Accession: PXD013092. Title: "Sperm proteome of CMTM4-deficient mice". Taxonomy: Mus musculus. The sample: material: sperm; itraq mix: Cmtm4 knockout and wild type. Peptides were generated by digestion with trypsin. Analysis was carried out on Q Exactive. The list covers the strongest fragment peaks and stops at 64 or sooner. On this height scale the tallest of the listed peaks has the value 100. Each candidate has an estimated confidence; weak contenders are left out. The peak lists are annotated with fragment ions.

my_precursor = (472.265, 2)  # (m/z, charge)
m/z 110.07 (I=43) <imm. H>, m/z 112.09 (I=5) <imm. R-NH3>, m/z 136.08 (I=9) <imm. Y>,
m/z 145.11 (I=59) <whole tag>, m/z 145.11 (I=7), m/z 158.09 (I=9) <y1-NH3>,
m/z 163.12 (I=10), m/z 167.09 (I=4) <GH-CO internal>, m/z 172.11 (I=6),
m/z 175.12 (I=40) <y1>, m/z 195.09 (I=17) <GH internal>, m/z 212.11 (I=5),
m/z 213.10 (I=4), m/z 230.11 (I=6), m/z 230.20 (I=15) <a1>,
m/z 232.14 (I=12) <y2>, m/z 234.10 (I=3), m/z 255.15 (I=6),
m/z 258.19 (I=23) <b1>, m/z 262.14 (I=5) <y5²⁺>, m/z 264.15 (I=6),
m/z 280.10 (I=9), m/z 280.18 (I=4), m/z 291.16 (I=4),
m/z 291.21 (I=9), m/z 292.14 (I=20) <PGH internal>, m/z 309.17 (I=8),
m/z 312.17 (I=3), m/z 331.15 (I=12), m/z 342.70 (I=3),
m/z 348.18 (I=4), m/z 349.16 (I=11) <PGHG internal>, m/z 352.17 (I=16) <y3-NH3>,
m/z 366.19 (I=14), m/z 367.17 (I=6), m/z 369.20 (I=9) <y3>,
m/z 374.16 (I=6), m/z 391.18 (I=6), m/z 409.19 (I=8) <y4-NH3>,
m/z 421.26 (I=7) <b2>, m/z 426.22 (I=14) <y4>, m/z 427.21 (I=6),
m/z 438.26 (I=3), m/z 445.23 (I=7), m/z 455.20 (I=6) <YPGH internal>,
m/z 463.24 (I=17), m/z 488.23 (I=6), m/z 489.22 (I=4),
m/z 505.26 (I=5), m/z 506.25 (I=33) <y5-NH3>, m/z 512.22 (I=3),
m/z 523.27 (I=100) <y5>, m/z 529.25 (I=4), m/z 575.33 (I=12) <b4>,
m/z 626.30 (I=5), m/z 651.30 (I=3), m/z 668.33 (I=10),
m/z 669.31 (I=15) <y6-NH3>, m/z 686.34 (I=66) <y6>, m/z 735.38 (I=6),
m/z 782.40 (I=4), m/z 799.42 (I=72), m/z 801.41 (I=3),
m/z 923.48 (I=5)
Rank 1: (itraq4)-IYPGHGR, confident, 99%
Modified residues: an iTRAQ 4-plex tag on the N-terminus; Molecular formula: C40[13C]3H66N13[15N]O10; Calculated monoisotopic mass: 942.5157 Da; Explained intensity: 65%; Cleavages seen: 6 of 6; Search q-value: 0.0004; Protein match: Large ribosomal subunit protein eL24 (Rpl24, Q8BP67); Protein positions: 13-19; Measured neutral mass: 942.515 Da; Residues whose order the peaks leave open: none